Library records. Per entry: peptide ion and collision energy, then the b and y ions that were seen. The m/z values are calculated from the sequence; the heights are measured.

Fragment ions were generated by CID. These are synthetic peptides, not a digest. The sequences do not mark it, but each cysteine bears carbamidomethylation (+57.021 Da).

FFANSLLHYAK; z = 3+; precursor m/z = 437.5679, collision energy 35
147.1128/1 [y1]; 191.1103/1 [y3^2+]; 218.1499/1 [y2]; 259.6397/1 [y4^2+]; 295.1441/18 [b2]
316.1818/1 [y5^2+]; 366.1812/2 [b3]; 372.7238/1 [y6^2+]; 381.2133/2 [y3]; 416.2398/3 [y7^2+]
473.2613/5 [y8^2+]; 480.2242/1 [b4]; 508.7798/100 [y9^2+]; 518.2722/4 [y4]; 547.2769/1 [b9^2+]
567.2562/1 [b5]; 582.3140/20 [y10^2+]; 582.7955/20 [b10^2+]; 631.3562/4 [y5]; 680.3402/1 [b6]
744.4403/1 [y6]; 793.4243/1 [b7]; 831.4723/1 [y7]; 930.4832/1 [b8]; 945.5153/1 [y8]
1016.5524/1 [y9]

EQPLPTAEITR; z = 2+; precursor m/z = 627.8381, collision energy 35
258.1085/10 [b2]; 276.1666/3 [y2]; 295.1689/1 [y5^2+]; 355.1612/1 [b3]; 389.2507/4 [y3]
394.2191/4 [y7^2+]; 468.2453/5 [b4]; 499.2875/55 [y9^2+]; 518.2933/7 [y4]; 563.3168/1 [y10^2+]
565.2980/1 [b5]; 589.3304/3 [y5]; 666.3457/1 [b6]; 690.3781/2 [y6]; 737.3828/1 [b7]
787.4308/100 [y7]; 866.4254/1 [b8]; 900.5149/2 [y8]; 979.5095/1 [b9]; 997.5677/53 [y9]
1080.5571/1 [b10]; 1125.6262/1 [y10]

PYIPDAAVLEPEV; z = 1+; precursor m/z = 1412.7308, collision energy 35
471.2602/1 [b4]; 473.2242/1 [y4]; 586.2871/6 [b5]; 586.3083/6 [y5]; 657.3243/3 [b6]
685.3767/1 [y6]; 728.3614/8 [b7]; 756.4138/1 [y7]; 827.4298/23 [b8]; 827.4509/23 [y8]
940.5139/21 [b9]; 942.4778/1 [y9]; 1039.5306/10 [y10]; 1069.5564/100 [b10]; 1152.6146/2 [y11]
1166.6093/2 [b11]; 1295.6519/8 [b12]; 1315.6780/1 [y12]

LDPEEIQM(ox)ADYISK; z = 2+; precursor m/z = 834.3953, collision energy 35
234.1448/1 [y2]; 326.1711/1 [b3]; 347.2289/1 [y3]; 422.1995/1 [y7^2+]; 455.2137/1 [b4]
486.2288/1 [y8^2+]; 510.2922/4 [y4]; 584.2562/3 [b5]; 607.2921/1 [y10^2+]; 625.3192/3 [y5]
671.8134/1 [y11^2+]; 696.3563/3 [y6]; 697.3403/8 [b6]; 720.3398/100 [y12^2+]; 777.8533/2 [y13^2+]
825.3989/4 [b7]; 843.3917/4 [y7]; 971.4503/10 [y8]; 972.4343/3 [b8]; 1043.4714/2 [b9]
1084.5343/6 [y9]; 1158.4983/3 [b10]; 1213.5769/5 [y10]; 1321.5616/3 [b11]; 1342.6195/1 [y11]
1434.6458/5 [b12]; 1439.6722/1 [y12]; 1521.6777/1 [b13]; 1554.6992/1 [y13]

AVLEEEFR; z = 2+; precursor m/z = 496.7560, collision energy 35
171.1128/20 [b2]; 175.1190/3 [y1]; 284.1969/13 [b3]; 290.6399/1 [y4^2+]; 322.1874/7 [y2]
355.1612/1 [y5^2+]; 411.7032/84 [y6^2+]; 413.2395/14 [b4]; 451.2299/9 [y3]; 461.2375/2 [y7^2+]
542.2820/4 [b5]; 580.2725/26 [y4]; 671.3246/5 [b6]; 709.3151/40 [y5]; 818.3931/3 [b7]
822.3992/100 [y6]; 921.4677/1 [y7]